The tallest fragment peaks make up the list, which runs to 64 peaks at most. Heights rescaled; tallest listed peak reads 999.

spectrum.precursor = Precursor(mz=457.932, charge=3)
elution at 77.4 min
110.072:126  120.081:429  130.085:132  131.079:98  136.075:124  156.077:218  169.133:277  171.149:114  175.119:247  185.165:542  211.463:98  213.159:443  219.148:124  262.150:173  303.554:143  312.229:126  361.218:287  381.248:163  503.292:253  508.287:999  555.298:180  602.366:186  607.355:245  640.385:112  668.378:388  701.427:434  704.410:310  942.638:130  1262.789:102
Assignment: APLVC(pam)LPVFVSR, 99%
PTMs: propionamide on C5; Chemical formula: C64H106N16O15S; Explained intensity: 63%; Bonds covered: 8 of 11; Order taken from the database: A1-V4
Fragment annotation: 175.119: y1 +R | 262.150: y2 +S | 361.218: y3 +V | 508.287: y4 +F | 607.355: y5 +V | 704.410: y6 +P | 381.248: b4 | 555.298: b5 +C(pam) | 668.378: b6 +L | 640.385: a6 | 185.165: internal-LV-CO | 213.159: internal-LV | 120.081: F immonium

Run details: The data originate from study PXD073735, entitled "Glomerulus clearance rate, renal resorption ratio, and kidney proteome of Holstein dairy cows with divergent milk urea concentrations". organism=Bos taurus. Experimental condition: strain: German Holstein; material: kidney cortex and medulla; medium: total mixed ration, 15% crude protein. The proteins underwent trypsin digestion. The data come from Q Exactive HF.